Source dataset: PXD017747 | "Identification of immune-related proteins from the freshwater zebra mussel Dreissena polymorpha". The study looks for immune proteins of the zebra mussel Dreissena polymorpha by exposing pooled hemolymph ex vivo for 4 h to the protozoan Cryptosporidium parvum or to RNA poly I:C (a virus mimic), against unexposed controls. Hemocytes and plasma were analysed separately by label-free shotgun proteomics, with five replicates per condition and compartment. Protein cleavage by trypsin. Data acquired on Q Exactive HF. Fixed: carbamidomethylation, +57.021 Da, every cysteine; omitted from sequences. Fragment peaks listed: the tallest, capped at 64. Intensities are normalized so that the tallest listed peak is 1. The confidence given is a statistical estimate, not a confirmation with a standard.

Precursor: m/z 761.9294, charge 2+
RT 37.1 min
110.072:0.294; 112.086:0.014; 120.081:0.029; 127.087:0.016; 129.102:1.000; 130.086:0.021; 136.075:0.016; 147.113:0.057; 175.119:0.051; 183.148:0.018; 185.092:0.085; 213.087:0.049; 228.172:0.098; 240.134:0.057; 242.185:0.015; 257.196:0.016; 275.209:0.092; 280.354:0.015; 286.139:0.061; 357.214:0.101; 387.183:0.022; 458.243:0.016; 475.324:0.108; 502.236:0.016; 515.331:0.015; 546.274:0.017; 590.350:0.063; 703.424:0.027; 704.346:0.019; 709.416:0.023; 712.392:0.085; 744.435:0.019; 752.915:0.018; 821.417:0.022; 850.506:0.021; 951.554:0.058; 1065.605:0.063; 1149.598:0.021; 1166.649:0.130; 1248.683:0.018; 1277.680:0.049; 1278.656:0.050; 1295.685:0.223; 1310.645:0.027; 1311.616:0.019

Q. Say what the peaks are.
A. y1 (147.11), y2 (275.21), y4 (475.32), y5 (590.35), y7 (850.51), y8 (951.55), y9 (1065.61), y10 (1166.65), y11 (1295.69), y12++ (712.39), b2 (228.17), b3 (357.21), y1-H2O (129.10), y1-NH3 (130.09), y2-H2O (257.20), y11-H2O (1277.68), y11-NH3 (1278.66), b8-H2O++ (458.24), prec-H2O++ (752.92), internal-LK (242.19), imm. F (120.08)

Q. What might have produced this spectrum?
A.
#1 VKETNTFIDSLKK, 0.99

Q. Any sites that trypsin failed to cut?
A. Cleavage did not occur after K2 and K12; the total is 2.

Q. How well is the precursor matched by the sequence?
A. Calc. m/z 761.9274, error +2.6 ppm.

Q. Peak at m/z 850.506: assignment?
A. The ion at m/z 850.506 is y7, corresponding to the last 7 residues (FIDSLKK), charge 1+.